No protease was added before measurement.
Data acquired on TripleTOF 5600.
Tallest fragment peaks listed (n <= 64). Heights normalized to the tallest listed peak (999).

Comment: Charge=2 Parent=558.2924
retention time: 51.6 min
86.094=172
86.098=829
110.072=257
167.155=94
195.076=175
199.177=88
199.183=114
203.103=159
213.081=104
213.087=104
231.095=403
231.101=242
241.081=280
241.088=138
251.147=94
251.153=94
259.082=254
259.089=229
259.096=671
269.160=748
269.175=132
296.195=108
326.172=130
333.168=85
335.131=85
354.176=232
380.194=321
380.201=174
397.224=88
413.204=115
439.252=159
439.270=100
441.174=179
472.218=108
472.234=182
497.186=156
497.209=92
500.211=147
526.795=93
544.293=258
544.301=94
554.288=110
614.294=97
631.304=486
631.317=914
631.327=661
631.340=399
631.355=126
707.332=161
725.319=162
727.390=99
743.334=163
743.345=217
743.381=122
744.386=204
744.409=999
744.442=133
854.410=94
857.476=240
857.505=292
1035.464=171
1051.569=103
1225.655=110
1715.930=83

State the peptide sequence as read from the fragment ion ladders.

Taking the precursor at m/z 558.2924 with its charge of 2+, we get a neutral mass of 1114.570 Da.

y-ion ladder, read starting at the C-terminus, from H2O plus a proton (19.018):
y2 269.160: +250.142 = a gap that could be H + L/I
y3 397.224: +128.064 = Q
y4 544.293: +147.069 = F
y5 631.317: +87.024 = S
y6 744.409: +113.092 = L/I
y7 857.476: +113.067 = L/I
Gap between the last y ion and the whole peptide (MH+): 258.10 = tentatively E + E

Together the steps give (258.10 Da)LLSFQ(250.142 Da), with each open stretch written as its mass. Each L may be isoleucine.

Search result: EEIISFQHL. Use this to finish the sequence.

The gap of 258.10 is EE, calculated 258.085.
The gap of 250.142 is HL, calculated 250.143.
The peptide's calculated mass is 1114.566 Da.

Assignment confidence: 99%
Peak assignments: imm. L/I 86.098; imm. H 110.072; a2 231.095; b2-H2O 241.081; y2-H2O 251.147; b2 259.089; y2 269.160; y3-NH3 380.194; y3 397.224; y4 544.293; b5-H2O 554.288; y5-NH3 614.294; y5 631.317; y6-NH3 727.390; y6 744.409; y7 857.476